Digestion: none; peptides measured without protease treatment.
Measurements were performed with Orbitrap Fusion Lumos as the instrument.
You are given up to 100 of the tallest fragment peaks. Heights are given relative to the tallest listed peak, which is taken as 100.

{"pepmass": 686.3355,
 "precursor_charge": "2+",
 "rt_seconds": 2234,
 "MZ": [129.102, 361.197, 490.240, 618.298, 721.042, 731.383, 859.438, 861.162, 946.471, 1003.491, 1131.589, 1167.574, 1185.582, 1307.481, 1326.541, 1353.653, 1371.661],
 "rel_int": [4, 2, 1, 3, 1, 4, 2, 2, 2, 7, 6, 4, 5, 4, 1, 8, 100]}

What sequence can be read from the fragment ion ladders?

The uncharged mass of the precursor at m/z 686.3355 (2+) is 1370.656 Da.

y series, reading in from the C-terminus, initial value water plus a proton (19.018):
y2 361.197: +342.179 = a gap consistent with R + W
y3 490.240: +129.043 = E
y4 618.298: +128.058 = Q
y5 731.383: +113.085 = L/I
y6 859.438: +128.055 = Q
y7 946.471: +87.033 = S
y8 1003.491: +57.020 = G
y9 1131.589: +128.098 = K
Delta mass, final y ion to intact peptide (MH+): 240.07 = a gap consistent with C + H

Result: (240.07 Da)KGSQLQE(342.179 Da), incomplete where a mass is shown. Leu and Ile weigh the same, so both are written L.

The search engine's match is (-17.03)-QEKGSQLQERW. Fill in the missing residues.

- (-17.03)-QE: calculated 240.075, observed 240.07
- RW: calculated 342.180, observed 342.179
Peptide mass: 1370.658 Da (calculated).

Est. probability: 0.99
Peak labels: 361.197 y2, 490.240 y3, 618.298 y4, 731.383 y5, 859.438 y6, 946.471 y7, 1003.491 y8, 1131.589 y9, 1167.574 b10, 1371.661 precursor